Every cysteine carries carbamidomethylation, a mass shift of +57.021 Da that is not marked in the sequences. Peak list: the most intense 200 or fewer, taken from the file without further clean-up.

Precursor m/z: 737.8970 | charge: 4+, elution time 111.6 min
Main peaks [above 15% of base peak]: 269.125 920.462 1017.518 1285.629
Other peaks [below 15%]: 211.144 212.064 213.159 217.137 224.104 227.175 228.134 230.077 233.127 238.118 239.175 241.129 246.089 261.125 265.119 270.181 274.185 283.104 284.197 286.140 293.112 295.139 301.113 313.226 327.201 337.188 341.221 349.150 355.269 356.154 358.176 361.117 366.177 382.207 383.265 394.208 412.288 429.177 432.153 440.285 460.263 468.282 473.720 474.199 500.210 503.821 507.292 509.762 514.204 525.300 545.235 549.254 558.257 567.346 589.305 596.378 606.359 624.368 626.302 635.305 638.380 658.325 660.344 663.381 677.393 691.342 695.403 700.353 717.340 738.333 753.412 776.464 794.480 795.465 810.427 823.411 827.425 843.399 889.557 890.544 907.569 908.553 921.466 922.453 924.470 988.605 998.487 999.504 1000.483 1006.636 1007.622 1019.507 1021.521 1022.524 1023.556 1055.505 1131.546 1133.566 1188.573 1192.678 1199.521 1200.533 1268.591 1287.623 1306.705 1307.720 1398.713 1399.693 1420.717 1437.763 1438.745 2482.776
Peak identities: 211.144 is internal-LP, 213.159 is internal-LV, 227.175 is internal-IL, 230.077 is internal-DN, 246.089 is internal-NM, 269.125 is internal-PGN, 270.181 is internal-GLV, 274.185 is y2, 284.197 is b3, 286.140 is internal-VAD, 301.113 is internal-ADN, 327.201 is internal-GLVG, 355.269 is a4, 358.176 is internal-PPY, 361.117 is internal-DNM, 366.177 is internal-PGNP, 382.207 is internal-LPGN, 383.265 is b4, 412.288 is a5, 432.153 is internal-ADNM, 440.285 is b5, 460.263 is y3, 468.282 is internal-PGTVL, 474.199 is internal-DNMI, 558.257 is internal-PPYAE, 567.346 is internal-PGTVLV, 589.305 is y4, 660.344 is y5, 677.393 is b8-H2O, 691.342 is y12-NH3++, 695.403 is b8, 776.464 is b9-H2O, 794.480 is b9, 823.411 is y6, 889.557 is b10-H2O, 907.569 is b10, 920.462 is y7, 921.466 is y7 M+1, 988.605 is b11-H2O, 999.504 is y8-H2O, 1000.483 is y8-NH3, 1006.636 is b11, 1017.518 is y8, 1021.521 is y18++, 1131.546 is y9, 1188.573 is y10, 1192.678 is b13, 1268.591 is y11-NH3, 1285.629 is y11, 1398.713 is y12, 1437.763 is b15
Rank 1: LGLVGPGTVLVADNMILPGNPPYAEWVR [99%]
Modified residues: none; Precursor mass error: -1.4 ppm; Protein's organism: Sordaria macrospora; Order taken from the database: L1-L3, P6-T8, A12-D13, N14-M15, V27-R28

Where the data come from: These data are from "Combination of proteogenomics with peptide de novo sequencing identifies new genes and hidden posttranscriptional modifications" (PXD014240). Species of origin: Sordaria macrospora. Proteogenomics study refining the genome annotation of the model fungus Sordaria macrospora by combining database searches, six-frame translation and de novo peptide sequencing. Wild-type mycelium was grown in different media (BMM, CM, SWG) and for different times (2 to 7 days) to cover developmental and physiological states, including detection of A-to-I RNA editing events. Sample details: strain: R19027 (wild type); genotype: wild type; genome: PRJNA391581; material: mycelium; time: 7 days; medium: BMM liquid medium; method: trypsin digestion, pH 8. The digesting enzyme was trypsin.